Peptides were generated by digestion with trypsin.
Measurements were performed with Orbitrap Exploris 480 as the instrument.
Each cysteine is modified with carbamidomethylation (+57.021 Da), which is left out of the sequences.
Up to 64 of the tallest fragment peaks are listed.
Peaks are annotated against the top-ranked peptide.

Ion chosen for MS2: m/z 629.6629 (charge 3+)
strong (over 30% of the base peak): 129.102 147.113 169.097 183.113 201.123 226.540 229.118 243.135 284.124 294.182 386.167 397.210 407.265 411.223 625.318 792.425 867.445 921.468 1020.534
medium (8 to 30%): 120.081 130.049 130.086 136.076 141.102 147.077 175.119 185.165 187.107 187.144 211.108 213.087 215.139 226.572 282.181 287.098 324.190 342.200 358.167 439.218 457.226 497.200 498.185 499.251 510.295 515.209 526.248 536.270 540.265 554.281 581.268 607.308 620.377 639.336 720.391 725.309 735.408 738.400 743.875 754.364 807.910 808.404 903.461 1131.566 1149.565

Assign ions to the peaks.
- y1 +K, 147.113
- y2 +F, 294.182
- y3 +I, 407.265
- y5 +NV, 620.377
- y6 +D, 735.408
- y7 +G, 792.425
- y8 +E, 921.468
- y9 +V, 1020.534
- b2 +EV, 229.118
- b3 +I, 342.200
- b4 +D, 457.226
- b5 +P, 554.281
- b6 +A, 625.318
- b7 +I, 738.400
- b8 +E, 867.445
- y1-H2O, 129.102
- y1-NH3, 130.086
- y8-H2O, 903.461
- y10-H2O, 1131.566
- b2-H2O, 211.108
- b3-H2O, 324.190
- b4-H2O, 439.218
- b5-H2O, 536.270
- b6-H2O, 607.308
- b7-H2O, 720.391
- a2, 201.123
- PA-CO internal, 141.102
- PA internal, 169.097
- DP internal, 213.087
- IE-CO internal, 215.139
- IE internal, 243.135
- PAI internal, 282.181
- DPA internal, 284.124
- GDN internal, 287.098
- GDNV internal, 386.167
- IDPA internal, 397.210
- PAIE internal, 411.223
- PAIEV internal, 510.295
- PAIEVE internal, 639.336
- F immonium, 120.081

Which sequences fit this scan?
1. EVIDPAIEVEGDNVIFK, secure

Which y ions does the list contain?
y1, y2, y3, y5, y6, y7, y8 and y9.

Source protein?
ABC-type dipeptide transport system, periplasmic component (Ferpe_2007, H9UEW1), residues 178 to 194.

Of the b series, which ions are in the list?
b2, b3, b4, b5, b6, b7 and b8.

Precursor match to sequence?
The mass error is -0.2 ppm, as the calculated m/z is 629.6630.